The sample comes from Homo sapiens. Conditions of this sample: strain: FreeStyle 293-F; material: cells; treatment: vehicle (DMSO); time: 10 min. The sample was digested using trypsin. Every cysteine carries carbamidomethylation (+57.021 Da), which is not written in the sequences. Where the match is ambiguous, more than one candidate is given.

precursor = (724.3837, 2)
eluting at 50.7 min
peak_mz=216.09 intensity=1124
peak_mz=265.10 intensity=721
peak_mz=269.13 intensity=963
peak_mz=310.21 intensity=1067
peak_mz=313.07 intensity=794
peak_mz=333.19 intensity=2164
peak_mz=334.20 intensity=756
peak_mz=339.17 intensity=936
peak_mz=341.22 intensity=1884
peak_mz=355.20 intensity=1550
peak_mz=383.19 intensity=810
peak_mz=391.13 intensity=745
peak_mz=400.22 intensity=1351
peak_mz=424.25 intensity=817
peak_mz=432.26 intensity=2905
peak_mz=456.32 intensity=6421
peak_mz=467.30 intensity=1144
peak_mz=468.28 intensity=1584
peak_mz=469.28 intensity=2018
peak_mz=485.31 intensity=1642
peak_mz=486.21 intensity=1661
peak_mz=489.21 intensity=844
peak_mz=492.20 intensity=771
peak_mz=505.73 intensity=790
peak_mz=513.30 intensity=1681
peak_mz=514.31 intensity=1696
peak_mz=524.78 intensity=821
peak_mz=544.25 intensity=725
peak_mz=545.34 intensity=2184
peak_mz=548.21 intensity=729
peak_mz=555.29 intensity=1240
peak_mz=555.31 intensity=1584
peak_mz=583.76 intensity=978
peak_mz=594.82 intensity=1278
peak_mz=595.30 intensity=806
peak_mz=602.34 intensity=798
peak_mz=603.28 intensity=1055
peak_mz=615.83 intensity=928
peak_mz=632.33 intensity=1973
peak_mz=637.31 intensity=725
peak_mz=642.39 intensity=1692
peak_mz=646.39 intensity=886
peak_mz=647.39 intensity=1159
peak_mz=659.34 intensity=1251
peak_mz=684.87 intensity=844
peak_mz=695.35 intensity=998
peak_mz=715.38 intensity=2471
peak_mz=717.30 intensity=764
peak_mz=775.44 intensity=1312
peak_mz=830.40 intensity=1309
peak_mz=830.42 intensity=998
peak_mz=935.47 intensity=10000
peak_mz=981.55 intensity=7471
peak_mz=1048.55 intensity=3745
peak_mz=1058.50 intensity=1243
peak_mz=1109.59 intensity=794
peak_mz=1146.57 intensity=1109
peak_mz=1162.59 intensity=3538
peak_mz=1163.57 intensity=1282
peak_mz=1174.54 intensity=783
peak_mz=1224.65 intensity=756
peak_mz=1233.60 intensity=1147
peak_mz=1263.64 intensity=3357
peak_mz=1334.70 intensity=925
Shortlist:
  IATNICETIVWK: 99%
Modified residues: only the fixed ones
Molecular formula: C65H106N16O19S
Calculated mass: 1446.7541 Da
Matched intensity: 43%
Measured neutral mass: 1446.753 Da
Cleavage: one end was not made by the enzyme
Peak assignments:
ion	m/z
y(2)	333.19
b(4)-NH3	383.19
internal-CET	391.13
b(4)	400.22
y(3)	432.26
a(5)	485.31
internal-TNIC	489.21
b(5)	513.30
y(8)^2	524.78
y(4)	545.34
y(10)^2	632.33
y(5)	646.39
y(11)-NH3^2	659.34
precursor-H2O^2	715.38
y(6)	775.44
y(7)	935.47
y(8)	1048.55
y(9)	1162.59
y(10)	1263.64
y(11)	1334.70